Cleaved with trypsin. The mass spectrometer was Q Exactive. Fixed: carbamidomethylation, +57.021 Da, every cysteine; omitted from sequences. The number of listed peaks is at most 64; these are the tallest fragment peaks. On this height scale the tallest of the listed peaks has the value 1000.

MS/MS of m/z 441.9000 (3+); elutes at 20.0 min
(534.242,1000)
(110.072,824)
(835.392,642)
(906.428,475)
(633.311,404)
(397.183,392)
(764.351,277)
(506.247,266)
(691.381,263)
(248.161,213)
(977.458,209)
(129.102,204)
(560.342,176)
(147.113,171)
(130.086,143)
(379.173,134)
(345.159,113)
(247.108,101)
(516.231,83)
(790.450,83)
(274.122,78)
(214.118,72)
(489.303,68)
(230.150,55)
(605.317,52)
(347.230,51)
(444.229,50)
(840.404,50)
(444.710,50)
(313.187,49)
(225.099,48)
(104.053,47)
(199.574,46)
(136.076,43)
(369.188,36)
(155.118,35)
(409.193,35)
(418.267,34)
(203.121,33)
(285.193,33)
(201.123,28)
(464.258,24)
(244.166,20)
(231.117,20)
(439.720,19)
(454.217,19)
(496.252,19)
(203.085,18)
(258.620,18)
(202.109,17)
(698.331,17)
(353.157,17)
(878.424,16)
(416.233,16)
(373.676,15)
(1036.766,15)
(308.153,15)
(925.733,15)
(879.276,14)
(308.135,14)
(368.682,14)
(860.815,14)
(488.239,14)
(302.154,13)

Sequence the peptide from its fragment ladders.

Precursor neutral mass is 1322.678 Da (m/z 441.9000, charge state 3+).

y-ion series, C-terminus onward, starting at 19.018 (water plus a proton):
y1 147.113: +128.095 = K
y2 248.161: +101.048 = T
y3 347.230: +99.069 = V
y4 418.267: +71.037 = A
y5 489.303: +71.036 = A
y6 560.342: +71.039 = A
y7 691.381: +131.039 = M
y8 790.450: +99.069 = V
Spacing between the final y ion and MH+: 533.24 = an unread stretch

In the b series, reading runs from the N-terminus and begins at a proton (1.007):
b2 225.099: +224.092 = a mass that would fit H + S
b4 397.183: +172.084 = a mass that would fit A + T
b5 534.242: +137.059 = H
b6 633.311: +99.069 = V
b7 764.351: +131.040 = M
b8 835.392: +71.041 = A
b9 906.428: +71.036 = A
b10 977.458: +71.030 = A
Step from the final b ion to the whole peptide (MH+ - H2O): 328.22 = an unread stretch

What the steps support is (224.092 Da)(172.084 Da)HVMAAAVTK; they leave the rest open.

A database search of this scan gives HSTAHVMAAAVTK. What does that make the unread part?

224.092 = HS (calculated 224.091)
172.084 = TA (calculated 172.085)
The peptide's calculated mass is 1322.677 Da.

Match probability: 0.99
Marked peaks:
147.113: y1
248.161: y2
347.230: y3
418.267: y4
489.303: y5
560.342: y6
691.381: y7
790.450: y8
464.258: y9++
225.099: b2
397.183: b4
534.242: b5
633.311: b6
764.351: b7
835.392: b8
906.428: b9
977.458: b10
129.102: y1-H2O
130.086: y1-NH3
230.150: y2-H2O
201.123: y4-NH3++
308.135: b3-H2O
379.173: b4-H2O
516.231: b5-H2O
258.620: b5-H2O++
308.153: b6-H2O++
373.676: b7-H2O++
409.193: b8-H2O++
444.710: b9-H2O++
369.188: a4
506.247: a5
605.317: a6
203.085: internal MA
203.121: internal VM-CO
214.118: internal AAA
231.117: internal VM
274.122: internal MAA
302.154: internal VMA
313.187: internal AAAV
345.159: internal MAAA
104.053: immonium M
110.072: immonium H